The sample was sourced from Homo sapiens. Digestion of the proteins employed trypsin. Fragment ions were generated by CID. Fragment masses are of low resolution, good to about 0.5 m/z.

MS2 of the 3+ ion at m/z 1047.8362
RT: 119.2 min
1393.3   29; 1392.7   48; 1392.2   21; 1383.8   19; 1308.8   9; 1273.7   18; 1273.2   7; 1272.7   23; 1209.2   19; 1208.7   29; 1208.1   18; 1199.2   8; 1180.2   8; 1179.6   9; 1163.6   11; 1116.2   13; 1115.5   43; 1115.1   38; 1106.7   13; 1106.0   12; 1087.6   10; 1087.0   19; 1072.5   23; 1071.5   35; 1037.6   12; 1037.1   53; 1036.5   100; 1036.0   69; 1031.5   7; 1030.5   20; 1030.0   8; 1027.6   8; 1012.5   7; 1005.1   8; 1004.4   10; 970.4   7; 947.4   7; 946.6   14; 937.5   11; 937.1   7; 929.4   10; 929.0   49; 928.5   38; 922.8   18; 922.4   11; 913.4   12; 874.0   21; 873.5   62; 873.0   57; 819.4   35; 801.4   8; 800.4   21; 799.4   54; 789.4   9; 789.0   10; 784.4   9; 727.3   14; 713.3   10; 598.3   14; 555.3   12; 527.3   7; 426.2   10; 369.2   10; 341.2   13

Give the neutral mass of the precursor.
Computed: 3140.487 Da. Method: (m/z − 1.00728) × 3.

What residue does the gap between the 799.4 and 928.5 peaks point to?
Measured gap 129.1 versus residue mass 129.0: a match to glutamate (E).

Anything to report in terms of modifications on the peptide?
Yes, this peptide has acetylation on the N-terminus, a TMTpro tag on K20 and oxidation on M24.

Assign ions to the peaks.
1036.0: y16++
799.4: y7
1115.5: y18++
928.5: y8
1071.5: b12
1272.7: y21++
1072.5: b12 13C
1392.2: y24++
800.4: y7 13C
1087.0: y17++
1208.1: y20++
598.3: b7
727.3: b8
341.2: b4-H2O
913.4: b10
555.3: y5-H2O
426.2: y4
789.0: y11++
784.4: b9
1179.6: y19++
1005.1: y27+++
937.1: y14++
527.3: b6
970.4: b11

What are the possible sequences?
{"(+42.01)-SASAPAAEGEGTPTQPASEK(+304.21)EPEM(+15.99)PGPR": "99%"}

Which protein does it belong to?
Protein DEK (DEK, P35659), residues 2 to 29.